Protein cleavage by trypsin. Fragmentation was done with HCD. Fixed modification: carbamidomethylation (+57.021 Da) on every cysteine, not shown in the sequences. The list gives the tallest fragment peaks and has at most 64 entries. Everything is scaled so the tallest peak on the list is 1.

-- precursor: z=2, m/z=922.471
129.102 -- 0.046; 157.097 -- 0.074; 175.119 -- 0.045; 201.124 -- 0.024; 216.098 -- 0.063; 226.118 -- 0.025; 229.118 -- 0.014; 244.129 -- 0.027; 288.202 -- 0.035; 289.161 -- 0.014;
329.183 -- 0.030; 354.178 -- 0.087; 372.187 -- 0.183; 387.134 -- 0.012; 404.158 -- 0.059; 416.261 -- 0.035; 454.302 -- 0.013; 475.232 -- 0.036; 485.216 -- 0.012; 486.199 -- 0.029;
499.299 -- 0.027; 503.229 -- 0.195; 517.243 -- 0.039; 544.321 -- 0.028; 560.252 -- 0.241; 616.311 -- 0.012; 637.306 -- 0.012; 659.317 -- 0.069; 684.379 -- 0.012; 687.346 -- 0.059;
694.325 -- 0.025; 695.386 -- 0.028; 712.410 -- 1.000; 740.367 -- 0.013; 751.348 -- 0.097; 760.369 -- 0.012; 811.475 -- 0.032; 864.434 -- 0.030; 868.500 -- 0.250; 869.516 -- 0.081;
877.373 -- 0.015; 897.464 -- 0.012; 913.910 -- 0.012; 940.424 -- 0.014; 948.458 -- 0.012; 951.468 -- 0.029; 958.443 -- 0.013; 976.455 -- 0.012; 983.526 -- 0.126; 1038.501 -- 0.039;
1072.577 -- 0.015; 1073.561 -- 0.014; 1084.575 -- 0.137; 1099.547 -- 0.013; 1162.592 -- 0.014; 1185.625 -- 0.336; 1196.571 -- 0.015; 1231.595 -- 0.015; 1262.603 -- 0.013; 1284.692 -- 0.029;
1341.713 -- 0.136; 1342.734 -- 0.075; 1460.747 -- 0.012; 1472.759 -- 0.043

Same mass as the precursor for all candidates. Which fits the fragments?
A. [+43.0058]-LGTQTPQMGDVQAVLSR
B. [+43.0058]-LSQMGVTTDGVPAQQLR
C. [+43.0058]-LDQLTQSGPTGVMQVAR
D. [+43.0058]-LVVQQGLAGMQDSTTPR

Pick B, [+43.0058]-LSQMGVTTDGVPAQQLR.

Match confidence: 0.99
Interpreted peaks: [(129.102, "a1"), (157.097, "b1"), (175.119, "y1"), (201.124, "int. VT"), (216.098, "int. SQ"), (226.118, "b2-H2O"), (244.129, "b2"), (288.202, "y2"), (354.178, "b3-H2O"), (372.187, "b3"), (404.158, "int. SQMG"), (416.261, "y3"), (475.232, "a4"), (485.216, "b4-H2O"), (486.199, "b4-NH3"), (503.229, "b4"), (544.321, "y4"), (560.252, "b5"), (659.317, "b6"), (695.386, "y6-NH3"), (712.410, "y6"), (760.369, "b7"), (811.475, "y7"), (868.500, "y8"), (983.526, "y9"), (1084.575, "y10"), (1185.625, "y11"), (1284.692, "y12"), (1341.713, "y13"), (1472.759, "y14")]